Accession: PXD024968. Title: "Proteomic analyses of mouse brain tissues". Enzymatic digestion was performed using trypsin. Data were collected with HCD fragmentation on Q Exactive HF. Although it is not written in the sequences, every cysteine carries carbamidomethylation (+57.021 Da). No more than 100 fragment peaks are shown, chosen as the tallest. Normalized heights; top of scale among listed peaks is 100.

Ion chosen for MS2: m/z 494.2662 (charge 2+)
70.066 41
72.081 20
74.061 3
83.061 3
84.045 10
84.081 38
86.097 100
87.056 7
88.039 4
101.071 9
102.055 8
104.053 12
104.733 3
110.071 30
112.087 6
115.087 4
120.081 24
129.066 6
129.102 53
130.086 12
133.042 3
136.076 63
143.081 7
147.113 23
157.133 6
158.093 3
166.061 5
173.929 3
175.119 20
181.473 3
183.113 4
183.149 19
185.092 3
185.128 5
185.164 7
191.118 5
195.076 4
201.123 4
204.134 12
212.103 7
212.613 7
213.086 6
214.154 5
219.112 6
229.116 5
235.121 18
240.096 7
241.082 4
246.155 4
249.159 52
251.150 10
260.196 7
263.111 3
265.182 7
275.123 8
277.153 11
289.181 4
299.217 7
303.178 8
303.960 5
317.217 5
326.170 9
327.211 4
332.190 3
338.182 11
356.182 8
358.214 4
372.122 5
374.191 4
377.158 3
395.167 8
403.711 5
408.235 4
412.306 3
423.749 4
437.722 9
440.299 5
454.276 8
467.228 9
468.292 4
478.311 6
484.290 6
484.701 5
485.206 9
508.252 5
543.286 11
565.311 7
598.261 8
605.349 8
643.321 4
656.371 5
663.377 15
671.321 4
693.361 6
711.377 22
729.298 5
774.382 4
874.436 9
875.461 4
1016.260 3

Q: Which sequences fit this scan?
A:
- LYEQHLGK	99%

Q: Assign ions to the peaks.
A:
mz,ion
84.045,imm. E-H2O
84.081,imm. K-NH3
86.097,imm. L/I
101.071,imm. Q
102.055,imm. E
110.071,imm. H
129.102,y1-H2O
130.086,y1-NH3
136.076,imm. Y
147.113,y1
204.134,y2
249.159,a2
277.153,b2
317.217,y3
377.158,internal-EQH-H2O
395.167,internal-EQH
437.722,y7++
454.276,y4
508.252,internal-EQHL
565.311,y5-NH3
643.321,a5
671.321,b5
693.361,y6-H2O
711.377,y6
874.436,y7

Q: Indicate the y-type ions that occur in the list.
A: y1, y2, y3, y4, y6 and y7.